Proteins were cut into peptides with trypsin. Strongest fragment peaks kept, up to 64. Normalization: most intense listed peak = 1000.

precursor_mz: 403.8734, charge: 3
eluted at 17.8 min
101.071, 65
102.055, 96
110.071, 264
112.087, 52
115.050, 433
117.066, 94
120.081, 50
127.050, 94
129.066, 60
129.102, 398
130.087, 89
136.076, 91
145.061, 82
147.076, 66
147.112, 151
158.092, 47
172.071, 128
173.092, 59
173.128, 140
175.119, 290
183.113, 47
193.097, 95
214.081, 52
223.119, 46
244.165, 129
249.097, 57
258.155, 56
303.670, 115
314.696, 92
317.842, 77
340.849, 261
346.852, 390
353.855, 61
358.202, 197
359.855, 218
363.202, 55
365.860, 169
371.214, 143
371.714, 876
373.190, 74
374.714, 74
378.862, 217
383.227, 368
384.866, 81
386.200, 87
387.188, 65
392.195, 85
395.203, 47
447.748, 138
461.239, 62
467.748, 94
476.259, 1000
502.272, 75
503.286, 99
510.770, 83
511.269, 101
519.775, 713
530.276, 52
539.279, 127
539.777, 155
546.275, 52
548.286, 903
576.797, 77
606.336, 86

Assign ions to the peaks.
y1+	175.119
y4++	258.155
y5++	314.696
y6++	383.227
y7++	447.748
y8++	476.259
y9++	519.775
y9+++	346.852
y10++	548.286
y10+++	365.860
y11++	576.797
y11+++	384.866
b2+	115.050
b3+	172.071
y1-NH3+	158.092
y6-NH3++	374.714
y8-NH3++	467.748
y9-H2O++	510.770
y10-H2O++	539.279
y10-NH3++	539.777
int. GS-CO	117.066
int. GS-H2O	127.050
int. GS	145.061
imm. E	102.055
imm. H	110.071
imm. R-NH3	112.087
y9-H2O++ isotope	511.269

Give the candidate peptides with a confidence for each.
#1 GGGSGEHLRPSR [99%]